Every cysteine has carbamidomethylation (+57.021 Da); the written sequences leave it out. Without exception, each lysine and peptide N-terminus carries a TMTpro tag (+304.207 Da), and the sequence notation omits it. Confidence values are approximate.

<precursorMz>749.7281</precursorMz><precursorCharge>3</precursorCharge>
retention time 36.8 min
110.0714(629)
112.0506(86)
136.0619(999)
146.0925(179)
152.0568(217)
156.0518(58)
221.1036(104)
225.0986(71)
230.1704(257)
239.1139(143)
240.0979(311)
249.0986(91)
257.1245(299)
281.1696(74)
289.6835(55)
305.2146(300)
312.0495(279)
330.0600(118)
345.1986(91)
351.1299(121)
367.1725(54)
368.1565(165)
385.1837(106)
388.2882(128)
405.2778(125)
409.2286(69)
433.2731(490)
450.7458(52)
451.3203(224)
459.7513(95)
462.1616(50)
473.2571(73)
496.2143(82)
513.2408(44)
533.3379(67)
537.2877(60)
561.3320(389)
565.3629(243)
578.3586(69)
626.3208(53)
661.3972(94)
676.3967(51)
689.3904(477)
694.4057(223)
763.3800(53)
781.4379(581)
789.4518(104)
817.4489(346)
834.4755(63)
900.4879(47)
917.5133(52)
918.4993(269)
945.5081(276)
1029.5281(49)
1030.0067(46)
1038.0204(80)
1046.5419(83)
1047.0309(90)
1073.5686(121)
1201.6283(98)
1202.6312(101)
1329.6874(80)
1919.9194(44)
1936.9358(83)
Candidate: QQQQQQQQHSENK
Assignment confidence: 0.99
Chemical formula: C80[13C]14H153N27[15N]4O32
Explained intensity: 57%
Species: Homo sapiens
Order taken from the database: none
Annotated peaks: {"110.07": "imm(H)", "225.10": "int(HS)", "257.12": "int(QQ)", "305.21": "whole tag", "385.18": "int(QQQ)", "405.28": "a1", "433.27": "b1", "450.75": "y5-H2O^2", "451.32": "y1", "459.75": "y5^2", "513.24": "int(QQQQ)", "533.34": "a2", "561.33": "b2", "565.36": "y2", "661.40": "a3", "676.40": "y3-H2O", "689.39": "b3", "694.41": "y3", "781.44": "y4", "789.45": "a4", "817.45": "b4", "900.49": "y5-H2O", "917.51": "a5", "918.50": "y5", "945.51": "b5", "1029.53": "y6-NH3", "1073.57": "b6", "1201.63": "b7", "1202.63": "b7 iso1", "1329.69": "b8"}

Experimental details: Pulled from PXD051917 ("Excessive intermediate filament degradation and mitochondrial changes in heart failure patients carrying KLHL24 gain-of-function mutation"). The sample under study is from Homo sapiens. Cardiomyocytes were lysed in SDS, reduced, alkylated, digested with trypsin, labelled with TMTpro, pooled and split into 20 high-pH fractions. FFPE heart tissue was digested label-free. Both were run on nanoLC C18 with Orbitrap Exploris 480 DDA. The proteins underwent trypsin digestion. Data were collected with HCD fragmentation on Orbitrap Exploris 480.